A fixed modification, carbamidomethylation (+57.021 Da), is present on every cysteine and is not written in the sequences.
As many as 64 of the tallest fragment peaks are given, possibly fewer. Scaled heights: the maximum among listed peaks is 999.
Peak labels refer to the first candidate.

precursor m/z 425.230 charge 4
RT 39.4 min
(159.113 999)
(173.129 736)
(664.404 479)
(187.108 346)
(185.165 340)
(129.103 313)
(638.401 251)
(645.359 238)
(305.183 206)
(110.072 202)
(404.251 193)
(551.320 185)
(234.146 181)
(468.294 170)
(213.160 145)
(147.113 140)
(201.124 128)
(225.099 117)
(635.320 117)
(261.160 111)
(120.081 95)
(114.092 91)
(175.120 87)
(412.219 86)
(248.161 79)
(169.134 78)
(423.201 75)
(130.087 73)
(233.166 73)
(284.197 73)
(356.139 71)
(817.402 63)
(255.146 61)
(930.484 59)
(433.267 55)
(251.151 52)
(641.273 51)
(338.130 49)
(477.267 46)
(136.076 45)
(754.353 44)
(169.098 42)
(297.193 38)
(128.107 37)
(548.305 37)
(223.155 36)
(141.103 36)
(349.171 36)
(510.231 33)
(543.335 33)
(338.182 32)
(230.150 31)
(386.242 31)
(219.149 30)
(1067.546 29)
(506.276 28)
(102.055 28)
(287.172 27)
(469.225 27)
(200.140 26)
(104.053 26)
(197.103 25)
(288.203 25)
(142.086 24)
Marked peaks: 147.113: y1, 234.146: y2, 349.171: y3, 477.267: y4, 548.305: y5, 645.359: y6, 817.402: y8, 930.484: y9, 1067.546: y10, 201.124: b2, 129.103: y1-H2O, 130.087: y1-NH3, 173.129: a2, 297.193: internal PAK, 338.130: internal MSH-H2O, 338.182: internal SHL, 356.139: internal MSH, 412.219: internal DPAK, 423.201: internal HLGD, 469.225: internal LMSH, 104.053: imm. M, 110.072: imm. H
Matches:
  SLVLMSHLGDPAKDSK (confident)
Mods: none | Molecular formula: C73H124N20O24S | Monoisotopic mass: 1696.8818 Da | Explained intensity: 35% | Backbone bonds with an ion: 10 of 15 | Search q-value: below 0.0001 | Precursor neutral mass: 1696.891 Da
Further peaks fit a co-eluting peptide: SVLFVGTK/2 at m/z 425.76, with 187.108: b2, 248.161: y2, 305.183: y3, 404.251: y4, 551.320: y5, 664.404: y6

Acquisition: Experimental condition: material: cell pellet. Peptides were generated by digestion with trypsin. Acquisition was done on Q Exactive.